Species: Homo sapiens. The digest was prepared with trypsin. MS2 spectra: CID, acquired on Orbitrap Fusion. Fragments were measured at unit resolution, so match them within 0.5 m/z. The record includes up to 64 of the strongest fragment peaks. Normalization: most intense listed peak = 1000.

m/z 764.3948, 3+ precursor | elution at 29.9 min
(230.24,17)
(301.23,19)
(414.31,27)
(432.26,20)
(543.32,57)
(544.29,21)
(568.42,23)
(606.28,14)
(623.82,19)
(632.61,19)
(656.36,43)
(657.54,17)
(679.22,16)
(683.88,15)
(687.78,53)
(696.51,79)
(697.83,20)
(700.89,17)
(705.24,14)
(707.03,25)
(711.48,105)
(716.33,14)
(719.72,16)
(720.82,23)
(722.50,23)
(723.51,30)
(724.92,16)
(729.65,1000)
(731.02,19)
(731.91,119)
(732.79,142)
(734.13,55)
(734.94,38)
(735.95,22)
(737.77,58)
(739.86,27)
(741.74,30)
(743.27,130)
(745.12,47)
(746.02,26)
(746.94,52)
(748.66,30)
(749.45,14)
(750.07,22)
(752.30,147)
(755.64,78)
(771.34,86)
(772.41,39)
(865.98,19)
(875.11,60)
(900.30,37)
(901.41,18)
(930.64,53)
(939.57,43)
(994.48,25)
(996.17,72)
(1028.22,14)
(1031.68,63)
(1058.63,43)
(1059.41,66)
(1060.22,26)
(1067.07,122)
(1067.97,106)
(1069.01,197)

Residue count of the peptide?
15 residues.

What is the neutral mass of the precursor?
It is 2290.163 Da, since (m/z − 1.00728) × 3 gives that value.

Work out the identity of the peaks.
y3 = 432.26; b3 = 543.32; y7 2+ = 568.42; b4 = 656.36; b4 iso1 = 657.54; y9 2+ = 696.51; a5 = 743.27; y10-NH3 2+ or y10-H2O 2+ = 752.30; b5 = 771.34; b5 iso1 = 772.41; y12 2+ = 875.11; y13 2+ = 939.57; b13 2+ = 994.48; y14 2+ = 996.17

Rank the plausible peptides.
[TMT6plex]-AIEIDEQQGC[Carbamidomethyl]K[TMT6plex]EQER
Estimated confidence: 0.99